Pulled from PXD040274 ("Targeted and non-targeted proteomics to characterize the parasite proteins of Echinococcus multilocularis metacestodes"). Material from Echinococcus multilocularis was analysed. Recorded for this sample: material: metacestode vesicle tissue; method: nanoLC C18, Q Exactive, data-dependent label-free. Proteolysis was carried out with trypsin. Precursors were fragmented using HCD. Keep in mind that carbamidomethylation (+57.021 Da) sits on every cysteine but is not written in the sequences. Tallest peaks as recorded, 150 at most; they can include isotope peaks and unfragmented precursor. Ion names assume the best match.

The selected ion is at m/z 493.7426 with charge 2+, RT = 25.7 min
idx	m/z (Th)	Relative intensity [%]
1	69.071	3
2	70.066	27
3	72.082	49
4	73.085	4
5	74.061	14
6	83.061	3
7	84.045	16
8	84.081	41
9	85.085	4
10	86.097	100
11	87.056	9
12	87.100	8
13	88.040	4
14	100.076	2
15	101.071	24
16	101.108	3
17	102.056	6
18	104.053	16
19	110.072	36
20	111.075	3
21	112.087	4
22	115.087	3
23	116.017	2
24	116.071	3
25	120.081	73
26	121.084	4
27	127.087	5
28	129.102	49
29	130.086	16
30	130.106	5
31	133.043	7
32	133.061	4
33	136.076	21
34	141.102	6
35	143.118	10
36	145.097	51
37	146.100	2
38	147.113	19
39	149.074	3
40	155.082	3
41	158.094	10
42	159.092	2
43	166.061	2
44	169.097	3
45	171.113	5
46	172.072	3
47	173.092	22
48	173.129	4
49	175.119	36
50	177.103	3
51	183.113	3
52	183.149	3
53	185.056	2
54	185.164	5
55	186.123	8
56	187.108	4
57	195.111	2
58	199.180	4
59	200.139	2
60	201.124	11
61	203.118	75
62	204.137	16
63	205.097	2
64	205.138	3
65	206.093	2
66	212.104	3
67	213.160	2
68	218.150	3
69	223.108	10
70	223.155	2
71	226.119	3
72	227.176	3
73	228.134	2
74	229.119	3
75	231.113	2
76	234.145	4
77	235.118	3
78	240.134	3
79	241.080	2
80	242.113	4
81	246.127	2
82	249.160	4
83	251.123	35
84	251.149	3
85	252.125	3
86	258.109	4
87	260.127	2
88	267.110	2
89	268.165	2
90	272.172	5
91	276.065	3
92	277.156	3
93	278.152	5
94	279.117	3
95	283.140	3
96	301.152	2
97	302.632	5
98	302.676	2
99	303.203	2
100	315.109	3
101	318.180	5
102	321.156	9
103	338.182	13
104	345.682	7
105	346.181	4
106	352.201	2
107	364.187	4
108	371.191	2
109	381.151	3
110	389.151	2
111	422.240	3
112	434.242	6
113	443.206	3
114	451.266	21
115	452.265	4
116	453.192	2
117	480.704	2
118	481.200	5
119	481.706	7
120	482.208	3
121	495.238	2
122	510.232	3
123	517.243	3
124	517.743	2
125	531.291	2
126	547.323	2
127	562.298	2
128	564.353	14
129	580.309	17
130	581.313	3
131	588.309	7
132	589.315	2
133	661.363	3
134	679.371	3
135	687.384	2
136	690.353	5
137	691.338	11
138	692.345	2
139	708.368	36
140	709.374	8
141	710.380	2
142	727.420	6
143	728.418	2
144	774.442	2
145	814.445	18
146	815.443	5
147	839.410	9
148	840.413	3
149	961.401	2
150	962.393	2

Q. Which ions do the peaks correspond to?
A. 84.045 is imm. E-H2O, 86.097 is imm. L/I, 87.100 is imm. L/I iso1, 101.071 is imm. Q, 102.056 is imm. E, 104.053 is imm. M, 112.087 is imm. R-NH3, 120.081 is imm. F, 121.084 is imm. F iso1, 136.076 is imm. Y, 158.094 is y1-NH3, 175.119 is y1, 251.123 is a2, 252.125 is a2 iso1, 279.117 is b2, 321.156 is y2-NH3, 338.182 is y2, 345.682 is y5-H2O^2, 346.181 is y5-H2O^2 iso1, 371.191 is internal-QEL, 389.151 is internal-MQE, 434.242 is y3-NH3, 451.266 is y3, 452.265 is y3 iso1, 562.298 is y4-H2O, 580.309 is y4, 581.313 is y4 iso1, 690.353 is y5-H2O, 691.338 is y5-NH3, 692.345 is y5-NH3 iso1, 708.368 is y5, 709.374 is y5 iso1, 710.380 is y5 iso2, 839.410 is y6, 840.413 is y6 iso1

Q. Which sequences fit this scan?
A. FMQELYR
Estimated confidence: firm

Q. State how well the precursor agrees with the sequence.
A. With a calculated m/z of 493.7418, the error comes to +1.5 ppm.

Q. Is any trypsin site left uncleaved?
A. The peptide contains none.

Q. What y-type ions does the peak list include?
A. y1, y2, y3, y4, y5 and y6.